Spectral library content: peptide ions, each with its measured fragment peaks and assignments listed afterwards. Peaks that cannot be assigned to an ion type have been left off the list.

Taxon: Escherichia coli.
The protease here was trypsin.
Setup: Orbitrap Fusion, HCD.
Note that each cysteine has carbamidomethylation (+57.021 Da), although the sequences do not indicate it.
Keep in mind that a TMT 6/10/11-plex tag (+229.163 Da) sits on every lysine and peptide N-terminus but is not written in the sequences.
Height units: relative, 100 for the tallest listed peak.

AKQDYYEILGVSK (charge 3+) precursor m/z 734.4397
376.281 15 y1
451.285 60 b4 2+
463.313 22 y2
532.816 18 b5 2+
562.381 7 y3
614.348 20 b6 2+
619.403 39 y4
678.869 100 b7 2+
728.433 4 parent-H2O 3+
732.487 24 y5
791.952 10 b9 2+
820.464 8 b10 2+
845.570 8 y6
901.561 4 b4
974.613 5 y7
1300.738 4 y9
1356.730 7 b7
Confidence: secure, 99%

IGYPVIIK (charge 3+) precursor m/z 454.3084
136.075 7 immonium Y
315.265 5 a1
343.260 8 b1
376.281 55 y1
400.281 29 b2
489.365 50 y2
535.350 24 a3
563.344 100 b3
602.449 29 y3
660.398 7 b4
701.518 3 y4
731.471 14 a5
759.465 23 b5
872.548 3 b6
Confidence: secure, 99%

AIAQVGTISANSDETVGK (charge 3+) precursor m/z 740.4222
301.213 12 b1
376.282 29 y1
414.297 13 b2
433.303 100 y2
485.334 19 b3
532.372 28 y3
613.393 57 b4
633.419 26 y4
712.461 28 b5
762.461 16 y5
769.482 20 b6
852.519 23 b7-H2O
870.530 37 b7
877.489 15 y6
964.520 11 y7
965.605 8 b8-H2O
983.613 12 b8
1070.645 11 b9
1078.563 10 y8
1236.634 8 y10
Confidence: secure, 99%

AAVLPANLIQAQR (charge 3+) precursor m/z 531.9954
141.102 5 internal PA-CO
169.097 7 internal PA
175.119 10 y1
283.140 23 internal PAN
286.151 5 y2-NH3
303.177 4 y2
357.188 4 y3-NH3
374.214 12 y3
396.224 5 internal LPAN
484.262 5 y4-H2O
485.246 7 y4-NH3
502.273 42 y4
584.403 100 b4
615.357 43 y5
728.440 13 y6
752.492 15 b6
825.457 4 y7-NH3
838.540 3 a7
842.483 22 y7
866.534 21 b7
896.493 4 y8-NH3
913.520 11 y8
979.618 3 b8
993.546 4 y9-NH3
1010.572 10 y9
Confidence: secure, 99%